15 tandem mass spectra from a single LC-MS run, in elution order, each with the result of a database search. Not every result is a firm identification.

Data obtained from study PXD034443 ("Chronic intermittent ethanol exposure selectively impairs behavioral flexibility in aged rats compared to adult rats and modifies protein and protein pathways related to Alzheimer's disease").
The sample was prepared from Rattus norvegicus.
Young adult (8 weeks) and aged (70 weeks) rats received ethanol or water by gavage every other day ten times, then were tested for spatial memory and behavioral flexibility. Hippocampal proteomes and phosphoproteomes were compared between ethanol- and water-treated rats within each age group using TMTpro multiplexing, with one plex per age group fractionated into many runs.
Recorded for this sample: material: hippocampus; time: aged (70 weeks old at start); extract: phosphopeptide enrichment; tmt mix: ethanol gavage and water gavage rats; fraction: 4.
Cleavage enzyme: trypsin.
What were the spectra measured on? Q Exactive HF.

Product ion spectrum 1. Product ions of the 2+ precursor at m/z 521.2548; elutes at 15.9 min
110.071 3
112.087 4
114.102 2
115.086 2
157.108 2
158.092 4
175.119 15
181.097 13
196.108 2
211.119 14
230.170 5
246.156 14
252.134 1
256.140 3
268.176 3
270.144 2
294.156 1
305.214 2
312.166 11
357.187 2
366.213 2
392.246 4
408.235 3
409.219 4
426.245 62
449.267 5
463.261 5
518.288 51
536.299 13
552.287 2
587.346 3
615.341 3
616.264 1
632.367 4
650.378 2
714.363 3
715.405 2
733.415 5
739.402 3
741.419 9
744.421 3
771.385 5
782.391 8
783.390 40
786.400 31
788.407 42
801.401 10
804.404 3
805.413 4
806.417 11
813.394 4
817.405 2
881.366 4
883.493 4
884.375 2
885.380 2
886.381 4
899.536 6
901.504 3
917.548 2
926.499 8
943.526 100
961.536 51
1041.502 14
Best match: (+304.21)-SGS(+79.97)PGPR (prob. 0.80); or something else (prob. 0.20)
Peaks accounted for:
Imm-R-17: 112.087
y1-18: 157.108
y1-17: 158.092
y1: 175.119
int PGP: 252.134
intact tag: 305.214
y3-17: 312.166
b1: 392.246
y4-18: 408.235
y4-17: 409.219
y4: 426.245
b2: 449.267
b3-98: 518.288
y6-98: 552.287
b4-98: 615.341
b3: 616.264
parent: 1041.502

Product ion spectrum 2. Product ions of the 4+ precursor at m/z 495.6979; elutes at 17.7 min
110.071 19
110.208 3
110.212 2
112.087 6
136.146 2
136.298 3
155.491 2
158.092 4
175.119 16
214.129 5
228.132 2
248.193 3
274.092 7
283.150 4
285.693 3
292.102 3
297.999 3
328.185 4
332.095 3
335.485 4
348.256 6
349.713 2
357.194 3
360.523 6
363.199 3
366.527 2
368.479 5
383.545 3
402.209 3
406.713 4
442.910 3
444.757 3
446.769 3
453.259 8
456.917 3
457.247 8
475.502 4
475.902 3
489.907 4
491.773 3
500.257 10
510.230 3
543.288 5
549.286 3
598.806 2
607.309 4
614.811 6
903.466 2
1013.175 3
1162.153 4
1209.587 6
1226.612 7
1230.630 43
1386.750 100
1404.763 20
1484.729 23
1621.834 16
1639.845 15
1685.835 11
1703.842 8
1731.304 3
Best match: no peptide assigned

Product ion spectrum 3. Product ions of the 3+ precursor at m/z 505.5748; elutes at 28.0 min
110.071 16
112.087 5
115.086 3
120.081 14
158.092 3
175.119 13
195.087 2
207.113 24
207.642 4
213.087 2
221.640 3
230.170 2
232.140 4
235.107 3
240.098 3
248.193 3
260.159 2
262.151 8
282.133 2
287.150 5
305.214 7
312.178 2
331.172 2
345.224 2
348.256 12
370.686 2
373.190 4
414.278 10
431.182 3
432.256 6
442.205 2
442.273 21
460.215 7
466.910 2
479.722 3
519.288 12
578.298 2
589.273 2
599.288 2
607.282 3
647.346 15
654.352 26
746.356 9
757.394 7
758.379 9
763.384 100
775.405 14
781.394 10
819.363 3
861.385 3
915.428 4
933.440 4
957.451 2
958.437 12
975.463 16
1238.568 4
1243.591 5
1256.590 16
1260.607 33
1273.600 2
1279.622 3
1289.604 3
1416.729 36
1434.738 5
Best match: (+304.21)-HPDFRES(+79.97)SR (prob. 0.80); or something else (prob. 0.20)
Peaks accounted for:
Imm-H: 110.071
Imm-R-17: 112.087
Imm-F: 120.081
y1-17: 158.092
y1: 175.119
int PD: 213.087
b1^2+: 221.640
y2: 262.151
intact tag: 305.214
y3-98: 331.172
a1: 414.278
y6^2+: 431.182
b1: 442.273
y4-98: 460.215
b7-98^2+: 578.298
b3: 654.352
y6-98: 763.384
y8-98: 975.463

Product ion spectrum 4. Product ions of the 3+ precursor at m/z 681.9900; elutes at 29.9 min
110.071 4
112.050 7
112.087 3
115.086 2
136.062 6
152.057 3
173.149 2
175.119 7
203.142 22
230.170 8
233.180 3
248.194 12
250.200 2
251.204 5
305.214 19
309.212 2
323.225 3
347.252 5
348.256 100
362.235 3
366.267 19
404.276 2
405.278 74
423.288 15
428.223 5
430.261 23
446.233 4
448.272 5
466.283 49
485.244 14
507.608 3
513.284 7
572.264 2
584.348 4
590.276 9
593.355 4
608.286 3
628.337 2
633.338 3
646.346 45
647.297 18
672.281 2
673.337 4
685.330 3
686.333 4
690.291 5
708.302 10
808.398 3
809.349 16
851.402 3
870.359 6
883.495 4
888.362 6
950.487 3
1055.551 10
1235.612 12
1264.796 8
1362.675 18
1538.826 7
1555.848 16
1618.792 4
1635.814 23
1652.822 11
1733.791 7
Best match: not identified

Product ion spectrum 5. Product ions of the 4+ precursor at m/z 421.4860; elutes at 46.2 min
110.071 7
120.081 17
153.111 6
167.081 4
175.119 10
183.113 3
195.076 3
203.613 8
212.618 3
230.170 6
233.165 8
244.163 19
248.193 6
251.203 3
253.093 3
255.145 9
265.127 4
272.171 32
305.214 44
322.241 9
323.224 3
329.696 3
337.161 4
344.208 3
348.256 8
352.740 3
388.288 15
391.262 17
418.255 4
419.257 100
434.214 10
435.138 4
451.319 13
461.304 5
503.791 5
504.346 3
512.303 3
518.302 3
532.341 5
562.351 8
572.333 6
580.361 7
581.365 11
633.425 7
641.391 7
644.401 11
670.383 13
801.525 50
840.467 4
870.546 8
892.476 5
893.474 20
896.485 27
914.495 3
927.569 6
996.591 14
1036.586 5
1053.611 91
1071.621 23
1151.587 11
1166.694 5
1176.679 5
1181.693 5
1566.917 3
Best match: (+304.21)-NLEHK(+304.21)T(+79.97)PR (prob. 0.45); or something else (prob. 0.55)
Peaks accounted for:
Imm-H: 110.071
y1: 175.119
y2-17: 255.145
y2: 272.171
intact tag: 305.214
a1: 391.262
b1: 419.257
a2: 504.346
b2: 532.341
y6-98: 1053.611
y6: 1151.587
y7-98: 1166.694

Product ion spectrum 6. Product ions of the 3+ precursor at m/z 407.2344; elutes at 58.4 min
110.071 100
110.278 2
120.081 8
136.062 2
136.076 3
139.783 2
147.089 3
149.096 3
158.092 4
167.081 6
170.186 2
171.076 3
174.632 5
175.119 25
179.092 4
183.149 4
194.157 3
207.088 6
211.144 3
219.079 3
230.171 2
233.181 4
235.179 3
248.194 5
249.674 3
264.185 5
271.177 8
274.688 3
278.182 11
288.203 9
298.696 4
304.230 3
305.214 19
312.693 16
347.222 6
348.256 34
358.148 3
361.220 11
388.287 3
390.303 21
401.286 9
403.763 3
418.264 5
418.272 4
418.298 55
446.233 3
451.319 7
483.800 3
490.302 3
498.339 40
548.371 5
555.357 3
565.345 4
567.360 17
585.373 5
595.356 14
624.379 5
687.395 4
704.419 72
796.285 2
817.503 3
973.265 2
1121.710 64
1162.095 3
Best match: (+304.21)-LHS(+79.97)PLIR (prob. 0.65); or (+304.21)-IHS(+79.97)PIIR (prob. 0.30)
The I/L forms fit the peaks equally well.
Peaks accounted for for the leading candidate:
Imm-H: 110.071
y1-17: 158.092
y1: 175.119
int PL-28: 183.149
int PL: 211.144
y4^2+: 249.674
y2-17: 271.177
b2^2+: 278.182
y2: 288.203
intact tag: 305.214
b3-98^2+: 312.693
b4-98^2+: 361.220
a1: 390.303
y3: 401.286
b1: 418.298
y4: 498.339
b2: 555.357
y5-98: 567.360
b3-98: 624.379
y6-98: 704.419

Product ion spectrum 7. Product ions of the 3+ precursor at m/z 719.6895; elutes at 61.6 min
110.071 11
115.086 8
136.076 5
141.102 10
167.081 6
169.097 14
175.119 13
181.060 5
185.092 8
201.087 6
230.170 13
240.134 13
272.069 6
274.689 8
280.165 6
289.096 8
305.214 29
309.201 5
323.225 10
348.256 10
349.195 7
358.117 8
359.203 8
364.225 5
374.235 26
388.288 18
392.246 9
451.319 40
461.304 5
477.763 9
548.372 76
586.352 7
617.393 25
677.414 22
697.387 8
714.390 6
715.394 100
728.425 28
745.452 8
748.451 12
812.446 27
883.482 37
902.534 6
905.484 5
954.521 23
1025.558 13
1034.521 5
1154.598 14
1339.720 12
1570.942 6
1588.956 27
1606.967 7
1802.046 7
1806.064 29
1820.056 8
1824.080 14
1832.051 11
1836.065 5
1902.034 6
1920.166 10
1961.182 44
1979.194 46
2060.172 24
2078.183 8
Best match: no peptide assigned

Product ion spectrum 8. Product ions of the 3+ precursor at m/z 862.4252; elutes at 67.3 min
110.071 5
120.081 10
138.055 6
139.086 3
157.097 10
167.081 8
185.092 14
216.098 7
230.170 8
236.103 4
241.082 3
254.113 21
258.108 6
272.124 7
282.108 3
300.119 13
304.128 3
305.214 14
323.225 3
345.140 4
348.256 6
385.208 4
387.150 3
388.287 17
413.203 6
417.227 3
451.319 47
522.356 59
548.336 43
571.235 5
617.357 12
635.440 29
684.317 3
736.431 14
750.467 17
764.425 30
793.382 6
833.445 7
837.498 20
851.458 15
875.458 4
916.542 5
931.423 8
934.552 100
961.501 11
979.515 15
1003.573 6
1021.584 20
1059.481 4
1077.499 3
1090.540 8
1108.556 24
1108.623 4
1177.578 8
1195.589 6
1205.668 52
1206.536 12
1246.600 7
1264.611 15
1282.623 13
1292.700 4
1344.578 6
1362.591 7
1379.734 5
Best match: (+304.21)-YS(+79.97)IQNTDSSS(+79.97)LLVIPQVTR (prob. 0.10); or (+304.21)-YS(+79.97)IQNTDSS(+79.97)SLLVIPQVTR (prob. 0.10); or (+304.21)-YS(+79.97)IQNTDSSSLLVIPQVT(+79.97)R (prob. 0.05); or (+304.21)-YSIQNT(+79.97)DSSS(+79.97)LLVIPQVTR (prob. 0.05); or something else (prob. 0.70)
Positional isomers that this scan does not fully resolve.
Peaks accounted for for the leading candidate:
intact tag: 305.214
b7-98: 1108.556
b8-98: 1195.589
y10: 1205.668
b7: 1206.536
b9-98: 1282.623
y11: 1292.700
b9-18: 1362.591
y12: 1379.734

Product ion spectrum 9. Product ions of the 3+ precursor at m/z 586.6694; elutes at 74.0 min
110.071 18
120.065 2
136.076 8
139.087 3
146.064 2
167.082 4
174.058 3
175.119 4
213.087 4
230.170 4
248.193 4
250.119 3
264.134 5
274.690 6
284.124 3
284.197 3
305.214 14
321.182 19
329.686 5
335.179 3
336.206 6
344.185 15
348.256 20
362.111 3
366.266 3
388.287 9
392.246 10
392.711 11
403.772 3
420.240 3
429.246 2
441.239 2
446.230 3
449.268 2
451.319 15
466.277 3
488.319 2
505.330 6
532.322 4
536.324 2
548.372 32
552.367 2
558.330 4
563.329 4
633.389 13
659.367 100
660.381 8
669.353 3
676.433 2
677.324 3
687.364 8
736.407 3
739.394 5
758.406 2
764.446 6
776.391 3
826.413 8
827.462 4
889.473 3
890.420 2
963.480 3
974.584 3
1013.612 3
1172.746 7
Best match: no confident match

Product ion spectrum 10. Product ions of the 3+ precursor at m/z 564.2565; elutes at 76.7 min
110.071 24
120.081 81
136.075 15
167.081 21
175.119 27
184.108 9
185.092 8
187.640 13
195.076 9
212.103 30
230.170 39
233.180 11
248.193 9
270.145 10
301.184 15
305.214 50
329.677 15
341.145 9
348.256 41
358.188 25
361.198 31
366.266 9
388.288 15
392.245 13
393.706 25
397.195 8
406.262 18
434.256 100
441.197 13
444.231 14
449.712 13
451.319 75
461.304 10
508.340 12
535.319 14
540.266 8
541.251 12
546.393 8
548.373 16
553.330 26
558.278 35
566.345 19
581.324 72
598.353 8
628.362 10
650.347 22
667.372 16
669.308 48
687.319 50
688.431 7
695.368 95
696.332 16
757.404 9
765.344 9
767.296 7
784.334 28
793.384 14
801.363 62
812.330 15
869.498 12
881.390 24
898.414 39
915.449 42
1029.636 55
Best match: (+304.21)-EFNPNEQS(+79.97)WR (prob. 0.99)
Elemental formula: C65[13C]7H105N18[15N]2O25P
From protein: DnaJ (Hsp40) homolog, subfamily A, member 4 (Dnaja4, Q4QR73)
Peaks accounted for:
Imm-F: 120.081
y1: 175.119
int NP-28: 184.108
int NP: 212.103
intact tag: 305.214
int PNE: 341.145
y2: 361.198
a1: 406.262
b1: 434.256
y7-98^2+: 449.712
a2: 553.330
y4-98: 558.278
b2: 581.324
a3: 667.372
y5-98: 687.319
b3: 695.368
y6-98: 801.363
y7-98: 898.414

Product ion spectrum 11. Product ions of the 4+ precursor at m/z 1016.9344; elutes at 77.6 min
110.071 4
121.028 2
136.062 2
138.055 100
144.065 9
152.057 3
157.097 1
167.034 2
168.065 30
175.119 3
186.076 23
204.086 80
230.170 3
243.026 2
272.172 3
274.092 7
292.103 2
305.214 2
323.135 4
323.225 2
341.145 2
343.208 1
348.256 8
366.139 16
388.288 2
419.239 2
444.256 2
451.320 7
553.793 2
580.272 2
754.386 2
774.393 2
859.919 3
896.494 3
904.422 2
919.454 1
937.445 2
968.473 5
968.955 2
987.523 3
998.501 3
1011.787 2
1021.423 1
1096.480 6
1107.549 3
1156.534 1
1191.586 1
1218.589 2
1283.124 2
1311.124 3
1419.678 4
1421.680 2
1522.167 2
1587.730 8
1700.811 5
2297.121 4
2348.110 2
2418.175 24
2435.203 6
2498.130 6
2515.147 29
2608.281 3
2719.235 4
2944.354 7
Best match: no reliable match

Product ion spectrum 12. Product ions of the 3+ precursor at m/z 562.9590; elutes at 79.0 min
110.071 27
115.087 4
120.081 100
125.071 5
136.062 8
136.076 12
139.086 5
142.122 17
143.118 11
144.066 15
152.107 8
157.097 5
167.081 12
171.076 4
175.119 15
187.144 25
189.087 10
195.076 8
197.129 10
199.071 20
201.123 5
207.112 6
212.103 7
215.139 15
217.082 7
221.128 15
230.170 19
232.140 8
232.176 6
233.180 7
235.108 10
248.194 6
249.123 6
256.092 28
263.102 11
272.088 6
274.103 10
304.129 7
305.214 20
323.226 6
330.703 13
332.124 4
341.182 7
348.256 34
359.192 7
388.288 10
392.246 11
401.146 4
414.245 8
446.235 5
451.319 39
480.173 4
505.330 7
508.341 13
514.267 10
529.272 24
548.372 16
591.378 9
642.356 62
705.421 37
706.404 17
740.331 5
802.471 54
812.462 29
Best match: no confident match

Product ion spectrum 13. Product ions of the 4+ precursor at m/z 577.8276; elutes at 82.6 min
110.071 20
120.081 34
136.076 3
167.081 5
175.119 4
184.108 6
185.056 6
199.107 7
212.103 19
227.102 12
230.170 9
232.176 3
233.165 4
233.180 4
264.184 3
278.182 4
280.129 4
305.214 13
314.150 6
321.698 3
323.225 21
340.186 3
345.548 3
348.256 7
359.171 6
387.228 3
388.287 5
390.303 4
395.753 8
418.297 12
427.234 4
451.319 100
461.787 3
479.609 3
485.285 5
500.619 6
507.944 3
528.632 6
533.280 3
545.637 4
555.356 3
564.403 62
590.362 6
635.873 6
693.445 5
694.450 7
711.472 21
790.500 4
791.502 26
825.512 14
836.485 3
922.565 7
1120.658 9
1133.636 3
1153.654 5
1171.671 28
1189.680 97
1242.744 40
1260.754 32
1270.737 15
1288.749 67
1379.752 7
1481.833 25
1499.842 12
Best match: unassigned

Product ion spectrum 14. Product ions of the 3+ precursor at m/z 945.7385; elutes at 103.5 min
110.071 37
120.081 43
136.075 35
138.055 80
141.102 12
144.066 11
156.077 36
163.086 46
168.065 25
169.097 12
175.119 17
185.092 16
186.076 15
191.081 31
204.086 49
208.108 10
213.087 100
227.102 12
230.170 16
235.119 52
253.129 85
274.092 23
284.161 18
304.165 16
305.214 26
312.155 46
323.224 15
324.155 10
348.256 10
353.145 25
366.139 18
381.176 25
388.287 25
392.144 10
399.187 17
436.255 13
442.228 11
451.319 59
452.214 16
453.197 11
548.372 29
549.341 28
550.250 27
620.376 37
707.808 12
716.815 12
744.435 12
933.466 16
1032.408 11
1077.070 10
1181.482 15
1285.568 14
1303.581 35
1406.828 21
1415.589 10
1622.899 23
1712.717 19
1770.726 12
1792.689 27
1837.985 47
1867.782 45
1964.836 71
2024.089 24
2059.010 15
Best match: no reliable match

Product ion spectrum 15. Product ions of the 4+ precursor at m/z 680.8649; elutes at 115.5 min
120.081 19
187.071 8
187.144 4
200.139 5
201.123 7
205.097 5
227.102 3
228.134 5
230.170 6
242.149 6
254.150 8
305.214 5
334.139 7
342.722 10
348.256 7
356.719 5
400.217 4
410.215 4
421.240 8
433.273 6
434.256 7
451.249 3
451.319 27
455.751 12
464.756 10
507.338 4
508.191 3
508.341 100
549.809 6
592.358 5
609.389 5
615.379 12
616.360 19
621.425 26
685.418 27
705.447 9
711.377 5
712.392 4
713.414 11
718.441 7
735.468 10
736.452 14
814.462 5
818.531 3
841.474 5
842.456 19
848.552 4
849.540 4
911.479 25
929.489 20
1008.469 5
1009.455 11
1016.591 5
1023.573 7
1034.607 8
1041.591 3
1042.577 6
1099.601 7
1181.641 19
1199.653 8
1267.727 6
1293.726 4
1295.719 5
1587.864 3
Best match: no confident match